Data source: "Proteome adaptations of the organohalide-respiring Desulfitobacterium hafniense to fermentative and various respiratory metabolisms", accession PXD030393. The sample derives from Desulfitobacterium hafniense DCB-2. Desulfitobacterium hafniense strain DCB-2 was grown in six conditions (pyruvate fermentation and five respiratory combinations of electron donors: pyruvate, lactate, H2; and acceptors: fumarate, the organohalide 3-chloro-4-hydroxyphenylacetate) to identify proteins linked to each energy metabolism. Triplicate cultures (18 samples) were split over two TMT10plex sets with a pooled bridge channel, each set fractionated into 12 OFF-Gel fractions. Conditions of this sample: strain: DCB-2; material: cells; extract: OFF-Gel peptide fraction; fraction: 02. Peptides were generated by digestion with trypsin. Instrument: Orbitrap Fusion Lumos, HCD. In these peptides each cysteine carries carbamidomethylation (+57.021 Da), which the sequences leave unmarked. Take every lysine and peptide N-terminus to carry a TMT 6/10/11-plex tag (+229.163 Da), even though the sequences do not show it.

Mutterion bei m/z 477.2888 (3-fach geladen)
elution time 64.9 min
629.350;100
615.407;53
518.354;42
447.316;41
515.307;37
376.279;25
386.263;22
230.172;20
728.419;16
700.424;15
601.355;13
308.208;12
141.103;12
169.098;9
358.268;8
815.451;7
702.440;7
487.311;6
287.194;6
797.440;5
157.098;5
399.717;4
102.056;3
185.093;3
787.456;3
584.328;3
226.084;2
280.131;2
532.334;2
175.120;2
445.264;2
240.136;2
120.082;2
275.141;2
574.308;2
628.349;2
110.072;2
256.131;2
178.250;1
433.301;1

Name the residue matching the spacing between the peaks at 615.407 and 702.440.
Between the peaks lies a gap of 87.033, matching serine (S), for which the residue mass is 87.032.

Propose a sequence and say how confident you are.
GVENVSPAAK
Reliability: 99%
Runners-up: none in contention

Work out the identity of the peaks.
- 102.06: imm(E)
- 141.10: internal PA-28
- 157.10: internal SP-28
- 169.10: internal PA
- 185.09: internal SP
- 230.17: intact tag
- 240.14: internal PAA
- 256.13: internal SPA
- 287.19: b1
- 308.21: y4^2
- 358.27: a2
- 376.28: y1
- 386.26: b2
- 447.32: y2
- 487.31: a3
- 515.31: b3
- 518.35: y3
- 601.36: a4
- 615.41: y4
- 629.35: b4
- 700.42: a5
- 702.44: y5
- 728.42: b5
- 787.46: a6
- 797.44: b6-18
- 815.45: b6